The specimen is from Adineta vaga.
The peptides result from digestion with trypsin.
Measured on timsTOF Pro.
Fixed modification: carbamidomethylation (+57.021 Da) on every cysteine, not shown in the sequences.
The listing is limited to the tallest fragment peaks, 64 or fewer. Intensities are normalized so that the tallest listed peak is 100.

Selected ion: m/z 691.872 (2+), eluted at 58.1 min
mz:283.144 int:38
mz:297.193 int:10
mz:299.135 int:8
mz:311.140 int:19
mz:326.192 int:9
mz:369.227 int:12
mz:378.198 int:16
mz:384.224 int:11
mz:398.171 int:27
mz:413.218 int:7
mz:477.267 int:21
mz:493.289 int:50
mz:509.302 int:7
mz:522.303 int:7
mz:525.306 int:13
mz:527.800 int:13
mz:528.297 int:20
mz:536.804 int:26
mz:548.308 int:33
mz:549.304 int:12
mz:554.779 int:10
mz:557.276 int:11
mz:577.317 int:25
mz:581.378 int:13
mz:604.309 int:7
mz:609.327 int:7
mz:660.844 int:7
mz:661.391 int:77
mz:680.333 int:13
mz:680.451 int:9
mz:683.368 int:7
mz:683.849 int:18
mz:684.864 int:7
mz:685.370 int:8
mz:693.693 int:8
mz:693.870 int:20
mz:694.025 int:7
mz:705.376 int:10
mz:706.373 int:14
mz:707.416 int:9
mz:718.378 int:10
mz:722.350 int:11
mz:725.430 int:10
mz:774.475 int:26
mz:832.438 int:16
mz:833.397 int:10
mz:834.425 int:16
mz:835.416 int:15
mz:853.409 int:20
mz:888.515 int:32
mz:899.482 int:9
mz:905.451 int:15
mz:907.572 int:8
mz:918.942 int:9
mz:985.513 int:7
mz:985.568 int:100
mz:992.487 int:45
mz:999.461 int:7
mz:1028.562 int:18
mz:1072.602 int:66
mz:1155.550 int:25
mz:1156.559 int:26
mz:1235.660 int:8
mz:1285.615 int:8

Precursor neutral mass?
Take the m/z, subtract 1.00728, multiply what remains by 2, and you get 1381.729 Da.

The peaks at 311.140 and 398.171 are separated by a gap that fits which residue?
Measured gap 87.031 versus residue mass 87.032: a match to serine (S).

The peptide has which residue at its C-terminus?
Lysine [K].

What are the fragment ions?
{"y4": 378.198, "y5": 477.267, "y6": 548.308, "y7": 661.391, "y8": 774.475, "y9": 888.515, "y10": 985.568, "y10^2": 493.289, "y11": 1072.602, "y11^2": 536.804, "y12": 1235.660, "b2": 311.140, "b3": 398.171, "b6": 722.350, "y11-18^2": 527.800, "y12-18^2": 609.327, "a2": 283.144, "internal SPN": 299.135}

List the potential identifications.
FYSPNILAVGSSK
Probability correct: 0.99
Looks chimeric with: VEYSAEQWLMK (2+), giving y4 577.317, y5 705.376, y7 905.451, y8 992.487, y9 1155.550